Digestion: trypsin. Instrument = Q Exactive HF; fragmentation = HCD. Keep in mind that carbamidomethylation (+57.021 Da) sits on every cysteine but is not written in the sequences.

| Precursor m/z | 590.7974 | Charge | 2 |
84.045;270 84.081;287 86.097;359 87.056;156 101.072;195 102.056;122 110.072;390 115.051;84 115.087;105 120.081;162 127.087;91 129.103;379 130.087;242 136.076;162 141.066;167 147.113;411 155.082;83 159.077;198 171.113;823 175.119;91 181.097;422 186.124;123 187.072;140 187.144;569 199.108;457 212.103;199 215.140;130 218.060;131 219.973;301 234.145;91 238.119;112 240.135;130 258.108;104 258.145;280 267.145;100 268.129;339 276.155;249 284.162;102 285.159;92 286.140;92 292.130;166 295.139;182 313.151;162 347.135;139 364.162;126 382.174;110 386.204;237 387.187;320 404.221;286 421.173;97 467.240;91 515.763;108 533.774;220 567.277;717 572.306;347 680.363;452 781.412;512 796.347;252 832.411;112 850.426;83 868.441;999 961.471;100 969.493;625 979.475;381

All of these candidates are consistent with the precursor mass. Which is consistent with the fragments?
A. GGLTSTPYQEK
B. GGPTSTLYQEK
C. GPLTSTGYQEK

Chosen: B (GGPTSTLYQEK). Ion matches (b and y): 6 for A, 12 for B and 5 for C.

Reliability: very strong, 99%
Fragment annotation:
- Imm-E-H2O, 84.045
- Imm-K-NH3, 84.081
- Imm-L/I, 86.097
- a2, 87.056
- Imm-Q, 101.072
- Imm-E, 102.056
- b2, 115.051
- GP-CO internal, 127.087
- y1-H2O, 129.103
- y1-NH3, 130.087
- Imm-Y, 136.076
- y1, 147.113
- GP internal, 155.082
- PT-CO internal, 171.113
- PT-H2O internal, 181.097
- TL-CO internal, 187.144
- PT internal, 199.108
- b3, 212.103
- TL internal, 215.140
- QE internal, 258.108
- y2-H2O, 258.145
- PTS-H2O internal, 268.129
- y2, 276.155
- a4, 285.159
- PTS internal, 286.140
- YQ internal, 292.130
- b4-H2O, 295.139
- b4, 313.151
- b5-H2O, 382.174
- y3-H2O, 386.204
- y3-NH3, 387.187
- y3, 404.221
- YQE internal, 421.173
- y9++, 533.774
- y4, 567.277
- y5, 680.363
- y6, 781.412
- y7-H2O, 850.426
- y7, 868.441
- y8, 969.493